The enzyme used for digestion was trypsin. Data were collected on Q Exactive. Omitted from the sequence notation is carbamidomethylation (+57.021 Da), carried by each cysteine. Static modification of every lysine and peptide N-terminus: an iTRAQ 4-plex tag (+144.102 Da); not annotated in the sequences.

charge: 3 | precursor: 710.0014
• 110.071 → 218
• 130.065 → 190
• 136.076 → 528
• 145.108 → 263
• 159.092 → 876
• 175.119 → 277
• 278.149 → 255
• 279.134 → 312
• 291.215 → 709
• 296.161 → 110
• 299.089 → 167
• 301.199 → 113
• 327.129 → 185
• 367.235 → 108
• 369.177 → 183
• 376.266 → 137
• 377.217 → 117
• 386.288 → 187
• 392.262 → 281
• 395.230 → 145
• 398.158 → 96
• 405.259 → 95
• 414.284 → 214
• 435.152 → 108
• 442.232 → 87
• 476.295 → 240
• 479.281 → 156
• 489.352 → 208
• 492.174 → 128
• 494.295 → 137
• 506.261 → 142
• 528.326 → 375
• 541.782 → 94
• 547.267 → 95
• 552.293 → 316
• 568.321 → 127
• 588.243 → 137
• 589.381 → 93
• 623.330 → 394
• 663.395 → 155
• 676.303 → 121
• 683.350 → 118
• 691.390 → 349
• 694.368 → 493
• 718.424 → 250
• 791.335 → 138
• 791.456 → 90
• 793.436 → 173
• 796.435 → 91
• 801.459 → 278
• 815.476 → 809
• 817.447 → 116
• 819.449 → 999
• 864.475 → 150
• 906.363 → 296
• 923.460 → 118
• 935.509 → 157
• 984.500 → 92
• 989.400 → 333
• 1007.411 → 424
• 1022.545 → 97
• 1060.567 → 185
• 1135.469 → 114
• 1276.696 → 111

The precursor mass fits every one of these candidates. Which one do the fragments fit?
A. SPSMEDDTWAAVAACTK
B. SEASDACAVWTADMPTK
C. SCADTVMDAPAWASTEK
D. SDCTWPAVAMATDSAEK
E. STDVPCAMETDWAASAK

A. Count the b and y ions that match: 13 for A, 3 for B, 1 for C, 1 for D and 2 for E.

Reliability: confident
Ions assigned: whole tag (145.108) | immonium W (159.092) | y_1 (291.215) | a_2 (301.199) | y_2 (392.262) | b_4 (547.267) | y_3 (552.293) | y_4 (623.330) | b_5 (676.303) | y_5 (694.368) | b_6 (791.335) | y_6 (793.436) | y_7 (864.475) | b_7 (906.363) | y_8 (935.509) | b_8-H2O (989.400) | b_8 (1007.411)